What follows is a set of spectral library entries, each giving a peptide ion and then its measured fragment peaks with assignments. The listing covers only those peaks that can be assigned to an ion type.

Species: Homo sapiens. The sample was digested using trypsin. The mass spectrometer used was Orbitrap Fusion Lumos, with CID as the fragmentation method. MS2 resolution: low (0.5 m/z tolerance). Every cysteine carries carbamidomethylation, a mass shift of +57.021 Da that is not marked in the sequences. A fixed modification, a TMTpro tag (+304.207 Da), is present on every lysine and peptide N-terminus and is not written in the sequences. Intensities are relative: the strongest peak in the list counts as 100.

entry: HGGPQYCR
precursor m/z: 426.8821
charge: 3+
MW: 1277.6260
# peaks
221.7[22%] [b1(2+)]
278.7[30%] [b3(2+)]
335.2[10%] [y2]
362.2[100%] [y5(2+)]
390.7[10%] [y6(2+)]
414.3[13%] [a1]
419.2[20%] [y7(2+)]
421.2[69%] [p-H2O(3+)]
442.3[51%] [b1]
472.9[9%] [b6(2+)]
498.2[38%] [y3]
552.9[9%] [b7(2+)]
556.2[42%] [b3]
557.3[7%] [b3 M+1]
626.2[14%] [y4]
723.4[21%] [y5]
724.3[8%] [y5 M+1]
837.4[12%] [y7]
Posterior probability: 99%

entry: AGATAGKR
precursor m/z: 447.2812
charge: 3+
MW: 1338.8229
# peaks
409.9[3%] [y5-H2O(2+)]
418.3[100%] [y5(2+)]
583.3[10%] [b7(2+)]
605.3[7%] [b4]
735.4[5%] [y4]
Posterior probability: 95%